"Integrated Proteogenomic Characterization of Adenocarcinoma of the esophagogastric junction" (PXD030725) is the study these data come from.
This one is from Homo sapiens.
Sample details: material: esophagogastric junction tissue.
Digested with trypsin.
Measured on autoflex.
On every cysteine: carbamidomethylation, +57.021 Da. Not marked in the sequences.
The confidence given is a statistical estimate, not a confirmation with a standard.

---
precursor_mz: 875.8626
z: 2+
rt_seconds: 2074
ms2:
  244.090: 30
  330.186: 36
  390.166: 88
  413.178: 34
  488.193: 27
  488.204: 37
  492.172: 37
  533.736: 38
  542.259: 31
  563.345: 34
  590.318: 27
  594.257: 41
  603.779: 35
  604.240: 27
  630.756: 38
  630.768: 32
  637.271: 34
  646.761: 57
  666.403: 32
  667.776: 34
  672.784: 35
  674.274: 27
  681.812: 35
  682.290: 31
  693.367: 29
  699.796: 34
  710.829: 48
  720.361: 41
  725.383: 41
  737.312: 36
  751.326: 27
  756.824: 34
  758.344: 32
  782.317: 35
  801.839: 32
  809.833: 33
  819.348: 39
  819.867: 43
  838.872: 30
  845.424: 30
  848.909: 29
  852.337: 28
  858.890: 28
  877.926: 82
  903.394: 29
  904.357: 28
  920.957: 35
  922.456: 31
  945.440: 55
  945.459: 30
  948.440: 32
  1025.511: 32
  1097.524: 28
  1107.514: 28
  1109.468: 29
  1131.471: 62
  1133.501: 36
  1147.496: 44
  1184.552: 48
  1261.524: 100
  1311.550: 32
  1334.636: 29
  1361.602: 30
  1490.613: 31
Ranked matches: {"GGYYYYHNLETQEGG": "near certain, 99%"}
Modifications: none
Chemical formula: C79H103N19O27
From protein: Ras GTPase-activating-like protein IQGAP1 (IQGAP1, P46940)
Location: 692-706
Species: Homo sapiens
Neutral mass: 1749.711 Da
Cleavage: one end was not made by the enzyme
Order taken from the database: G1-Y3, Y6-H7, N8-L9, Q12-E13
Peak labels:
390.166,y4
1131.471,b9
1147.496,y10
737.312,y12^2+
672.784,b11-NH3^2+
809.833,b13^2+
630.768,b10^2+
244.090,y3-H2O
1361.602,b11
904.357,b7
604.240,b5